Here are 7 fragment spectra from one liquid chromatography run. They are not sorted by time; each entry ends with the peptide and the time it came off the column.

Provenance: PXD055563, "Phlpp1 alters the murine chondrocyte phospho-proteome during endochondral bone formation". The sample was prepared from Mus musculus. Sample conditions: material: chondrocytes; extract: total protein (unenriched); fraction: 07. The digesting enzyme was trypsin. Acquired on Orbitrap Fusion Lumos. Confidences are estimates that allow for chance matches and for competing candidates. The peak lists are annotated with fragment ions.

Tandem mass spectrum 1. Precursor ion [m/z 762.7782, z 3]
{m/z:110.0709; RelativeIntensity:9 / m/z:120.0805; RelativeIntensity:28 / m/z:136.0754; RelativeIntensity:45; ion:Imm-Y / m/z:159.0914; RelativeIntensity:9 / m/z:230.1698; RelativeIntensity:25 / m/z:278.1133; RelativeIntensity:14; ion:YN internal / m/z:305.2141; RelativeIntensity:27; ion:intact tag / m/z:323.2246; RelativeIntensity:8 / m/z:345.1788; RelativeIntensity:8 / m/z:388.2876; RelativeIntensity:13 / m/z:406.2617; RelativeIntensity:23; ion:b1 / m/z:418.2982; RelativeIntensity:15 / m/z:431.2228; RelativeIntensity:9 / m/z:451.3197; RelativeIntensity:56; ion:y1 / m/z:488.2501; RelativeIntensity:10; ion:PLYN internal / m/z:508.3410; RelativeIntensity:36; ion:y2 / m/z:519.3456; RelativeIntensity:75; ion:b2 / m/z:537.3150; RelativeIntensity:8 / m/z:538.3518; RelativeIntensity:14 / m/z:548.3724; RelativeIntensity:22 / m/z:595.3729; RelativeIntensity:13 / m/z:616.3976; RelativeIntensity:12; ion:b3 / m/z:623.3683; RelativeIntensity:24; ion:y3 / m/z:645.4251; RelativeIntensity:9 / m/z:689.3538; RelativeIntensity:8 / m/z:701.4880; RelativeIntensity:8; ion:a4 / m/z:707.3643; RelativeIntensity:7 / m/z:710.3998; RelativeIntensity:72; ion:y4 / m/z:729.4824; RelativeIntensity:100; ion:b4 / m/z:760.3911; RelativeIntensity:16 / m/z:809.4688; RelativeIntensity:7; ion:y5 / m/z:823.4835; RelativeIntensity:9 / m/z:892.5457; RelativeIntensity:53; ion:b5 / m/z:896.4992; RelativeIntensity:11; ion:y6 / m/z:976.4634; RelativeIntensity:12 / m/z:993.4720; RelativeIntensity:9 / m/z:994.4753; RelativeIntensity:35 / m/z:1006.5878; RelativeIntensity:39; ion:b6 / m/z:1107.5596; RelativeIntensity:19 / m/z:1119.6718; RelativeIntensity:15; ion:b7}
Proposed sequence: [+304.2071]-TIPLYNLTGLSVSN[+0.9840]GK[+304.2071] (prob. 99%)
Eluted at 110.9 min

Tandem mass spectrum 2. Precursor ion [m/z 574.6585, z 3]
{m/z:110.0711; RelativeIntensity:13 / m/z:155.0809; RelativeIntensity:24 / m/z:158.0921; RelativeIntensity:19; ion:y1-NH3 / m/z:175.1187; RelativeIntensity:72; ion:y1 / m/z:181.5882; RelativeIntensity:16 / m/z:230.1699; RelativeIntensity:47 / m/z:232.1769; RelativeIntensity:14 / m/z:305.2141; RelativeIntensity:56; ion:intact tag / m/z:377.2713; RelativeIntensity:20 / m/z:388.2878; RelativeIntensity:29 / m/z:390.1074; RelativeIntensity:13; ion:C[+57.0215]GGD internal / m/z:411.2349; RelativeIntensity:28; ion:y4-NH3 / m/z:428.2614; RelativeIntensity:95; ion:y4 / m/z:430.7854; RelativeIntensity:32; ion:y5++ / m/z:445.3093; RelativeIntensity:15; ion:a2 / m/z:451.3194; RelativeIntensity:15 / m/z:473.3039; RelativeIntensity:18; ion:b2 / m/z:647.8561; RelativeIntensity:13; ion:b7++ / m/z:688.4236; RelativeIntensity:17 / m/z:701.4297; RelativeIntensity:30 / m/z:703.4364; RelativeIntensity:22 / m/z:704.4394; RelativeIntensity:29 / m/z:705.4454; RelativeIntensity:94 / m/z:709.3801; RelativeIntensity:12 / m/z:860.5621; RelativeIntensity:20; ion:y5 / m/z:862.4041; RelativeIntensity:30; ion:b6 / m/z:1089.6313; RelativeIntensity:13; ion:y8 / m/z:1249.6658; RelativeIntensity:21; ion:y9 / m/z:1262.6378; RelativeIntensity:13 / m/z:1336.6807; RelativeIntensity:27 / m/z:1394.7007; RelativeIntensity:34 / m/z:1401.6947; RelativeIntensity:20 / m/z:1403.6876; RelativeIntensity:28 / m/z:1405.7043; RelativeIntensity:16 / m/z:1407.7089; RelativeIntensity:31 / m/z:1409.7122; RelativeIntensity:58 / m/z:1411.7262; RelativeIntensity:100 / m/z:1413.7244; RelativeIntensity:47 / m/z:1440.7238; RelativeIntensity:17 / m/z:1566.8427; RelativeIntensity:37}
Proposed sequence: [+304.2071]-PAC[+57.0215]GGDK[+304.2071]PGVR (prob. 99%)
Eluted at 39.7 min

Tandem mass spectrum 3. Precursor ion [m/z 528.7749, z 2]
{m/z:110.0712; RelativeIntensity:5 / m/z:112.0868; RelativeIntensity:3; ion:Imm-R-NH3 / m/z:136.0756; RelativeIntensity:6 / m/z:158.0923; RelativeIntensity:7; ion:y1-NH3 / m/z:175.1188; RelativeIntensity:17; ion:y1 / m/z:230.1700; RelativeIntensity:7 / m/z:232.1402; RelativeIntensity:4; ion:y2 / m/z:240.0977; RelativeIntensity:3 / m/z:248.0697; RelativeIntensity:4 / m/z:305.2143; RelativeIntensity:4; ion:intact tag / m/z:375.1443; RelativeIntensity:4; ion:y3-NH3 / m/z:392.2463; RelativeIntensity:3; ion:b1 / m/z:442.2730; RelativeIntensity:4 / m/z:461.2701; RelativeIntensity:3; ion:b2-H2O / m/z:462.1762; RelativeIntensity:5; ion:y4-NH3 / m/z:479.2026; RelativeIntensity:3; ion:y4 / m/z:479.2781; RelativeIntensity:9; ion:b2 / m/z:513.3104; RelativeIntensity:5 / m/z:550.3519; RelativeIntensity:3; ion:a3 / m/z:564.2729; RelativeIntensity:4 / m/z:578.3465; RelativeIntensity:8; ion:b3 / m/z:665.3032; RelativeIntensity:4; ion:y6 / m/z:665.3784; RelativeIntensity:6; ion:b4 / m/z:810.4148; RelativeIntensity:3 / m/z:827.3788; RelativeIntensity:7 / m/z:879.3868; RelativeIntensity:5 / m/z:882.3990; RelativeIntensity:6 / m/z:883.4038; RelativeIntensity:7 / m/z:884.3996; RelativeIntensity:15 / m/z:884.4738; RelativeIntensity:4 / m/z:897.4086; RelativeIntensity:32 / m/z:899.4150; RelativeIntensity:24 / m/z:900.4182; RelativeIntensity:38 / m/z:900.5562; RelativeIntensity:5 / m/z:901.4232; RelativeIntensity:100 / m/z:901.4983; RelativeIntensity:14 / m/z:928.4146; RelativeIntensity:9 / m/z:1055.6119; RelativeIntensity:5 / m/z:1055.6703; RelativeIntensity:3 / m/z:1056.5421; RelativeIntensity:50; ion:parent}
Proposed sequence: [+304.2071]-SSVSC[+57.0215]GR (prob. 99%)
Eluted at 20.6 min

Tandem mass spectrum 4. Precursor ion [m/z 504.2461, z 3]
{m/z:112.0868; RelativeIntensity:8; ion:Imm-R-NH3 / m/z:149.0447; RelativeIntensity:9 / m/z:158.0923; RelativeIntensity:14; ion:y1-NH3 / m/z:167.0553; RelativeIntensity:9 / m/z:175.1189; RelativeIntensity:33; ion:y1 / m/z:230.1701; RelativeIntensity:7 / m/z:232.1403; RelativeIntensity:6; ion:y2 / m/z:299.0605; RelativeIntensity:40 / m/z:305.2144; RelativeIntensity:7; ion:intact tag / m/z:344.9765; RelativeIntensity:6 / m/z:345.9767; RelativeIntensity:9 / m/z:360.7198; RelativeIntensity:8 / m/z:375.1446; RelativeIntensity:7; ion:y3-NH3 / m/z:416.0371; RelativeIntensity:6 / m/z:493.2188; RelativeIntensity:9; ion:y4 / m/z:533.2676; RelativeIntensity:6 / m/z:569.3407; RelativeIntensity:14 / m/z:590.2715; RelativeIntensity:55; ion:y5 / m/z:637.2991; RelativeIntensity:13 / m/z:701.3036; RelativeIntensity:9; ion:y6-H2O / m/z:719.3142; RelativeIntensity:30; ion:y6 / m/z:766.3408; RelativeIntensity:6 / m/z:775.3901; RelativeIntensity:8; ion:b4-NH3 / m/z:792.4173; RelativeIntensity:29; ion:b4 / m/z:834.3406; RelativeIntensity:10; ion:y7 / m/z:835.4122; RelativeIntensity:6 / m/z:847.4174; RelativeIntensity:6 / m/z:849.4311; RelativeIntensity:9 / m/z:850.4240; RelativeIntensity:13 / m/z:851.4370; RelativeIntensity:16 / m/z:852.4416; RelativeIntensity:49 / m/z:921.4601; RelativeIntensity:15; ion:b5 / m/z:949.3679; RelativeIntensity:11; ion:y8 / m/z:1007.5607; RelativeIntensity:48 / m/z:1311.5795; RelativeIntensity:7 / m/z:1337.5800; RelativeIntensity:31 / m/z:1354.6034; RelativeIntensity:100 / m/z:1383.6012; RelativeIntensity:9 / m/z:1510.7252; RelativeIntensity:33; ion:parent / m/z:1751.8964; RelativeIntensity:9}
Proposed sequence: [+304.2071]-TRDDEPTC[+57.0215]GR (prob. 99%)
Eluted at 19.1 min

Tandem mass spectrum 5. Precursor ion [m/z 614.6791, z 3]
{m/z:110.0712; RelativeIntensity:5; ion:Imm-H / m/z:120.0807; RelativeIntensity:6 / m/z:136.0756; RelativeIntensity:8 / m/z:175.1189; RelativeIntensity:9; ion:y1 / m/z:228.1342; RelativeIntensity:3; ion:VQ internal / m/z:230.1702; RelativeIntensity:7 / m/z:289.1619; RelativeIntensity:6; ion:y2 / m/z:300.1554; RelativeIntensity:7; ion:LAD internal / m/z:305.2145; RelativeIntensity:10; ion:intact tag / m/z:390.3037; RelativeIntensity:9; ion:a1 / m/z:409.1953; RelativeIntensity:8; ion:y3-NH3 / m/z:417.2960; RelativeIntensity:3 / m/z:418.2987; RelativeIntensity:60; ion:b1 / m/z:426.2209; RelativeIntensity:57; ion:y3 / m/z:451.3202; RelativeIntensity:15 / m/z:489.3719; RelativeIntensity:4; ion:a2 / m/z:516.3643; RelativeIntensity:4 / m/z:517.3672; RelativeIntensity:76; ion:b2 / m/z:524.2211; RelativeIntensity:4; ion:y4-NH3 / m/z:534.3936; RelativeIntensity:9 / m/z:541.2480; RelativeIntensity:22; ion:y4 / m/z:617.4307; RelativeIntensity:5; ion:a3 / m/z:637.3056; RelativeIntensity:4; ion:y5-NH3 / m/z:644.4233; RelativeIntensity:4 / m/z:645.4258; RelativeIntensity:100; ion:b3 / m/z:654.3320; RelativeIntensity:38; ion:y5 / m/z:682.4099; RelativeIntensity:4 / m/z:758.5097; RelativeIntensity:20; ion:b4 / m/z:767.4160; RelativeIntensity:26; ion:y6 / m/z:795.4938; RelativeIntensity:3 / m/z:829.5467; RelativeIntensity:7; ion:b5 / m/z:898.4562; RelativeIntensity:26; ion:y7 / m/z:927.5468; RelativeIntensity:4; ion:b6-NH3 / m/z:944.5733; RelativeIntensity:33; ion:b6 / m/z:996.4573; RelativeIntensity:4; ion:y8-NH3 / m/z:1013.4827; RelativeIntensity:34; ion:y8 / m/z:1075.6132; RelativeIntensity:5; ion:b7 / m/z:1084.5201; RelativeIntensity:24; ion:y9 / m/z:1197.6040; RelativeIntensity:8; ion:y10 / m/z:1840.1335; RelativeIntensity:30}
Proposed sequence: [+304.2071]-LVQLADMLLN[+0.9840]HNR (prob. 99%)
Eluted at 123.0 min

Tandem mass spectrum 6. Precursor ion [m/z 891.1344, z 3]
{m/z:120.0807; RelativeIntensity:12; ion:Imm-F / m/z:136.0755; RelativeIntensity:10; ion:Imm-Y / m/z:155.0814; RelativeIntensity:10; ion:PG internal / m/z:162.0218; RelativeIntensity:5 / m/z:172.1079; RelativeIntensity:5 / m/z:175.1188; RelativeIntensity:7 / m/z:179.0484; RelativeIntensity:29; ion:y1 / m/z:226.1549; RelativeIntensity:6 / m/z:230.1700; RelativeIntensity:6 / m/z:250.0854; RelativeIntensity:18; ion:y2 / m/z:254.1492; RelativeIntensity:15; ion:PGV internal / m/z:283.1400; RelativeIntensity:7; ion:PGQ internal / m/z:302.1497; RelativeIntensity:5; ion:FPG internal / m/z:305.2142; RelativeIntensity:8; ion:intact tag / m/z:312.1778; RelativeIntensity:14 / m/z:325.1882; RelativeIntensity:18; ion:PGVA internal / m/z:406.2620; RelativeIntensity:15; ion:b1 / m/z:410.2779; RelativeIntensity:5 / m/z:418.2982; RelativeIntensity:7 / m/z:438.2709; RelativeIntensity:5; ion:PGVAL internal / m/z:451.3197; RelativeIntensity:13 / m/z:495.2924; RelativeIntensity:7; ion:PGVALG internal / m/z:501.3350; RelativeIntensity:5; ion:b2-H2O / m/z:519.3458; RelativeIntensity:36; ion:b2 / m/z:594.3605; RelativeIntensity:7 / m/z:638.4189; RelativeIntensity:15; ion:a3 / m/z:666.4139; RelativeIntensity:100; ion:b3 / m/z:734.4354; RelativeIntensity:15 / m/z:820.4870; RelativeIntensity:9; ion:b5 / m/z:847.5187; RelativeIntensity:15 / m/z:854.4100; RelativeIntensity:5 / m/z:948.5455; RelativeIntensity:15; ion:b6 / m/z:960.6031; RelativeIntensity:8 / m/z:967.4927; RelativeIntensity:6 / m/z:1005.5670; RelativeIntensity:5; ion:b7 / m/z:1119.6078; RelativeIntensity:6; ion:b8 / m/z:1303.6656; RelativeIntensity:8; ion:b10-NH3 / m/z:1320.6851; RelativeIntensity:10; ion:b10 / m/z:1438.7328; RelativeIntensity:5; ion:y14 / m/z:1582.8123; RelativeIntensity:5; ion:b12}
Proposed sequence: [+304.2071]-TLFPGQGNNSYVFPGVALGVVAC[+57.0215] (prob. 99%)
Eluted at 127.2 min

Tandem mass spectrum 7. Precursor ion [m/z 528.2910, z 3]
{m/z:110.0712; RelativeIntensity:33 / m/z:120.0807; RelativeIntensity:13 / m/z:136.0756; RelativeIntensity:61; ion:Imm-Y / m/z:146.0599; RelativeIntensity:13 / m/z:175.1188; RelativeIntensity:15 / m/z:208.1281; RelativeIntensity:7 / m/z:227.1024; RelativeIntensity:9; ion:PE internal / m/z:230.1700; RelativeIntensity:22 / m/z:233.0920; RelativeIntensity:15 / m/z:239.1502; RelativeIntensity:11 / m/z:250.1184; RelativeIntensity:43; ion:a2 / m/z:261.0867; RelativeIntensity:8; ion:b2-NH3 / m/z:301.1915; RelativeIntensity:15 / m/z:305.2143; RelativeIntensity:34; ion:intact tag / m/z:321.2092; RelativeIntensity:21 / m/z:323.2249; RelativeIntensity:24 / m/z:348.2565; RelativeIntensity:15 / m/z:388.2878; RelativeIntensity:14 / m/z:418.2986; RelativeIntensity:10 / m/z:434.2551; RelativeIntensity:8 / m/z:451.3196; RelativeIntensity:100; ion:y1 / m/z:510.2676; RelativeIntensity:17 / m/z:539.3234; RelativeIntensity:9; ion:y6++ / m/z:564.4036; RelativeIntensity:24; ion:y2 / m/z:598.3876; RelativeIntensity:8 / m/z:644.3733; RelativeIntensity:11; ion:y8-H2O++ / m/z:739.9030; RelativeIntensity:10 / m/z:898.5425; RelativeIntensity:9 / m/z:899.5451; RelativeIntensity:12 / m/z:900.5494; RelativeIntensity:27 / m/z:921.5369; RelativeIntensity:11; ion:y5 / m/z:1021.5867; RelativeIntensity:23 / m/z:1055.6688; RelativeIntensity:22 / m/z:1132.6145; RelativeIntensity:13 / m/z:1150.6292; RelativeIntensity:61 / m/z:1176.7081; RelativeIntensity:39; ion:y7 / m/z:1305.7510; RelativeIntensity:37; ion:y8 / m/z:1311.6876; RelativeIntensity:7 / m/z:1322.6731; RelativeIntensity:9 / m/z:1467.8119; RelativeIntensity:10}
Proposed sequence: NYEVRPEMLK[+304.2071] (prob. 99%)
Eluted at 60.4 min